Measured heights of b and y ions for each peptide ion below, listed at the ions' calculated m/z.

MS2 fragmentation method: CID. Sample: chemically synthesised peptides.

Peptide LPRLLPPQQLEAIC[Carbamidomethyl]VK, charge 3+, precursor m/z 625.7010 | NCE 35
246.1812 10 y2
345.7367 50 b6^2+
367.2452 20 b3
394.2631 70 b7^2+
406.2119 130 y3
416.7335 30 y7^2+
458.2924 390 b8^2+
480.3293 70 b4
519.2960 150 y4
522.3217 719 b9^2+
578.8637 919 b10^2+
590.3331 180 y5
593.4133 659 b5
641.8448 999 y11^2+
643.3850 270 b11^2+
678.9036 190 b12^2+
690.4661 30 b6
719.3756 519 y6
735.4456 240 b13^2+
754.9289 20 y13^2+
815.4609 90 b14^2+
832.4597 320 y7
832.9794 140 y14^2+
864.9951 150 b15^2+
881.5059 20 y15^2+
915.5775 100 b8
960.5182 210 y8
1043.6360 30 b9
1185.6296 20 y10

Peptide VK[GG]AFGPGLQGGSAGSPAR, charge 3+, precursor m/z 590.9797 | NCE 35
175.1190 10 y1
323.1694 20 y7^2+
342.2136 80 b2
343.2088 190 y3
380.1908 30 y9^2+
386.2110 40 b7^2+
413.2507 70 b3
430.2408 220 y4
442.7531 360 b8^2+
444.2201 210 y10^2+
487.2623 999 y5
500.7621 40 y11^2+
506.7823 759 b9^2+
529.2729 20 y12^2+
535.2931 290 b10^2+
558.2994 360 y6
560.3191 150 b4
563.8038 170 b11^2+
577.7993 110 y13^2+
606.3100 140 y14^2+
607.3198 210 b12^2+
617.3406 100 b5
642.8384 739 b13^2+
645.3315 130 y7
671.3491 270 b14^2+
679.8442 50 y15^2+
702.3529 170 y8
715.3628 280 y16^2+
759.3744 639 y9
763.3915 10 b16^2+
771.4148 110 b7
798.9101 20 b17^2+
884.4988 220 b8
887.4330 120 y10
1012.5574 50 b9
1069.5789 10 b10
1126.6003 10 b11

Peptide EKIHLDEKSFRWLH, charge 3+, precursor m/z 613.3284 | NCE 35
258.1448 29 b2
269.1608 14 y2
371.2289 86 b3
423.2245 100 y6^2+
455.2401 43 y3
487.2720 328 y7^2+
497.2718 43 b8^2+
508.2878 57 b4
551.7933 871 y8^2+
621.3719 29 b5
665.8488 471 y10^2+
692.3726 29 b11^2+
734.3782 999 y11^2+
736.3988 257 b6
758.4097 71 y5
785.4122 29 b12^2+
790.9202 928 y12^2+
841.9543 771 b13^2+
845.4417 214 y6
865.4414 43 b7
973.5366 14 y7
1102.5792 29 y8
1217.6062 14 y9

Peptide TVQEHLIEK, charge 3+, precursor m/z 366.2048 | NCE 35
201.1234 228 b2
320.1949 18 y5^2+
384.7162 35 y6^2+
389.2395 35 y3
448.7455 999 y7^2+
498.2797 228 y8^2+
502.3235 35 y4

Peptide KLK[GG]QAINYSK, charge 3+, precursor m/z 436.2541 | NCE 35
234.1448 50 y2
242.1863 200 b2
256.1292 20 y4^2+
306.6950 270 b4^2+
312.6712 160 y5^2+
342.2136 390 b5^2+
348.1898 80 y6^2+
397.2082 140 y3
398.7556 829 b6^2+
412.2191 150 y7^2+
455.7771 60 b7^2+
484.3242 120 b3
511.2511 999 y4
533.2880 90 y8^2+
537.3087 50 b8^2+
580.8248 40 b9^2+
589.8300 110 y9^2+
612.3828 100 b4
624.3351 490 y5
683.4199 150 b5
695.3723 390 y6
796.5040 20 b6
823.4308 10 y7

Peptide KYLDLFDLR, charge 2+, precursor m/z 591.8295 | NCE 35
175.1190 20 y1
275.6528 20 y4^2+
288.2030 999 y2
292.1656 30 b2
403.2299 30 y3
405.2496 20 b3
520.2766 130 b4
527.7820 10 y8^2+
550.2984 60 y4
633.3607 30 b5
663.3824 140 y5
778.4094 120 y6
780.4291 20 b6
891.4935 180 y7
895.4560 889 b7
1008.5400 10 b8
1054.5568 260 y8

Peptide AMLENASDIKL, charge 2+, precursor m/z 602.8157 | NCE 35
203.0849 61 b2
260.1969 215 y2
316.1689 46 b3
373.2809 61 y3
380.7136 15 y7^2+
445.2115 230 b4
488.3079 77 y4
501.7769 123 y9^2+
537.2684 999 b10^2+
559.2545 154 b5
567.2972 200 y10^2+
575.3399 353 y5
630.2916 61 b6
646.3770 15 y6
717.3236 15 b7
760.4199 108 y7
832.3505 46 b8
889.4625 108 y8
945.4346 292 b9
1002.5466 246 y9
1073.5295 46 b10

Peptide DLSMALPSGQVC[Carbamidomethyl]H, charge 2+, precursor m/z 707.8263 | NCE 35
316.1074 30 y2
415.1758 20 y3
447.1908 20 b4
484.7346 10 y9^2+
518.2279 130 b5
543.2344 20 y4
593.7708 60 y11^2+
600.2559 40 y5
631.3120 440 b6
650.3129 100 y12^2+
687.2879 130 y6
728.3647 20 b7
784.3406 999 y7
815.3968 20 b8
872.4182 10 b9
897.4247 200 y8
968.4619 100 y9
1000.4768 20 b10
1099.5452 30 b11
1259.5759 30 b12

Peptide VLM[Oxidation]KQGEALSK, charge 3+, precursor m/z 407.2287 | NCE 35
213.1598 100 b2
234.1448 10 y2
347.2289 10 y3
360.1952 10 b3
401.7100 30 b7^2+
418.2660 40 y4
430.7455 60 y8^2+
488.2901 10 b4
504.2632 999 y9^2+
560.8052 360 y10^2+
604.3301 20 y6